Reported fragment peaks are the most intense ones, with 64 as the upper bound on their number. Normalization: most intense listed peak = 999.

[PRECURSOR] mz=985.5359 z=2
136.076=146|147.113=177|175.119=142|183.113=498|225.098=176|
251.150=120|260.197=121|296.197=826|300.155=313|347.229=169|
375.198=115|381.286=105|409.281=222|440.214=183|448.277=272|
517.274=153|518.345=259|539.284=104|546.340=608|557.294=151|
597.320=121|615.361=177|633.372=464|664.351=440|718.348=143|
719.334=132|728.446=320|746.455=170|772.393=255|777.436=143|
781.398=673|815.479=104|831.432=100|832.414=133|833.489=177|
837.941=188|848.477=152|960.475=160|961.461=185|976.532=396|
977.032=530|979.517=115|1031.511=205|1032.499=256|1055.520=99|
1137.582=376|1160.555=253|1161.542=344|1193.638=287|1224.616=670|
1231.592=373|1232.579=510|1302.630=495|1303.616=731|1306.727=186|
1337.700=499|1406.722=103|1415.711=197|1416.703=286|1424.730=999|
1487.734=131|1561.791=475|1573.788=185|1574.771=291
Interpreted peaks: 147.113 y(1) +K; 260.197 y(2) +L; 347.229 y(3) +S; 448.277 y(4) +T; 664.351 y(6) +SE; 777.436 y(7) +I; 848.477 y(8) +A; 979.517 y(9) +M; 1137.582 y(11) +GT; 1224.616 y(12) +S; 1337.700 y(13) +L; 1424.730 y(14) +S; 1561.791 y(15) +H; 781.398 y(15)²⁺; 837.941 y(16)²⁺ +L; 183.113 b(2) +[Delta:H(2)C(2)]-VG; 296.197 b(3) +I; 409.281 b(4) +L; 546.340 b(5) +H; 633.372 b(6) +S; 746.455 b(7) +L; 833.489 b(8) +S; 1193.638 b(12); 597.320 b(12)²⁺; 1306.727 b(13) +I; 1406.722 y(14)-H2O; 772.393 y(15)-H2O²⁺; 615.361 b(6)-H2O; 728.446 b(7)-H2O; 815.479 b(8)-H2O; 381.286 a(4); 518.345 a(5); 976.532 precursor-H2O²⁺; 225.098 internal-HS; 251.150 internal-LH; 977.032 precursor-H2O²⁺+i
Suggested sequence: [Delta:H(2)C(2)]-VGILHSLSGTMAISETSLK [very likely]
Modifications: an acetaldehyde adduct on the N-terminus; Monoisotopic mass: 1969.0554 Da; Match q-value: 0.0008

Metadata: organism=Cupriavidus necator H16. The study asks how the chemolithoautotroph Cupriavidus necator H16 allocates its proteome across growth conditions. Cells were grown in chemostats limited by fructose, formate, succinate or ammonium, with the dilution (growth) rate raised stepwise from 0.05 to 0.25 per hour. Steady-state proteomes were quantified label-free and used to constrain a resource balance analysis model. Sample conditions: strain: H16 (DSM 428); genome: GCA_000009285.2; material: whole cells; setting: chemostat steady state; medium: minimal medium, ammonium limitation (fructose carbon source); dilution rate: 0.25 per hour. Proteolytic enzyme: trypsin. Spectra were acquired by HCD fragmentation; the instrument was Q Exactive HF.